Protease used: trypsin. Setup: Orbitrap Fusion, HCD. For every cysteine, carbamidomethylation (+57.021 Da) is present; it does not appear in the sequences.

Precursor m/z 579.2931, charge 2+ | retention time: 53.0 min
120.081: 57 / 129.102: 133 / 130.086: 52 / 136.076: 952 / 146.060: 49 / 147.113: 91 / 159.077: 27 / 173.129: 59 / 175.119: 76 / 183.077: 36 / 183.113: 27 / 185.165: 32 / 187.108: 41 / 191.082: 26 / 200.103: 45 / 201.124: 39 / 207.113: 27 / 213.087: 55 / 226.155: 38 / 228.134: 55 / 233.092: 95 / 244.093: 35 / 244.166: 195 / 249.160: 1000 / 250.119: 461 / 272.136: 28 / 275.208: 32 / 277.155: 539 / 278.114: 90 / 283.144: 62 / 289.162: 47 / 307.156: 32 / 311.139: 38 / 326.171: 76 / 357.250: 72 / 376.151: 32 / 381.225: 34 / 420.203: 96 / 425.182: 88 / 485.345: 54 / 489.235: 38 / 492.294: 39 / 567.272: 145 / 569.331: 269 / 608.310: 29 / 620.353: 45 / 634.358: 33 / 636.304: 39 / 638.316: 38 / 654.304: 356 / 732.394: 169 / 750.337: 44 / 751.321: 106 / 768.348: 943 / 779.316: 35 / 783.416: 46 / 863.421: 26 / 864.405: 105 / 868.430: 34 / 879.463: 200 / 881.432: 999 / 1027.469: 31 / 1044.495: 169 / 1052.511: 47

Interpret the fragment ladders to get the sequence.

From precursor m/z 579.2931 and charge 2+, the neutral mass comes to 1156.572 Da.

y ions read from the C-terminal end; the starting point is water plus a proton (19.018):
y1 175.119: +156.101 = R
y2 289.162: +114.043 = N
y3 420.203: +131.041 = M
y4 567.272: +147.069 = F
y5 654.304: +87.032 = S
y6 768.348: +114.044 = N
y7 881.432: +113.084 = L/I
y8 1044.495: +163.063 = Y
Gap between the last y ion and the whole peptide (MH+): 113.08 = L/I

Answer: the peptide is LYINSFMNR, with calculated mass 1156.570 Da. Caveat: nothing in these steps tells L from I.

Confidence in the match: 99%
Explained peaks:
y_1+ 175.119
y_2+ 289.162
y_3+ 420.203
y_4+ 567.272
y_5+ 654.304
y_6+ 768.348
y_7+ 881.432
y_8+ 1044.495
b_2+ 277.155
y_2-NH3+ 272.136
y_6-H2O+ 750.337
y_6-NH3+ 751.321
y_7-H2O+ 863.421
y_7-NH3+ 864.405
y_8-NH3+ 1027.469
a_2+ 249.160
int(IN) 228.134
Imm-F 120.081
Imm-Y 136.076
Likely co-fragmented peptide: NYFYPDLPK, 2+, precursor 578.79. Ions: y_1+ 147.113, y_2+ 244.166, b_2+ 278.114, y_3+ 357.250, b_3+ 425.182, y_5+ 569.331, y_6+ 732.394, y_7+ 879.463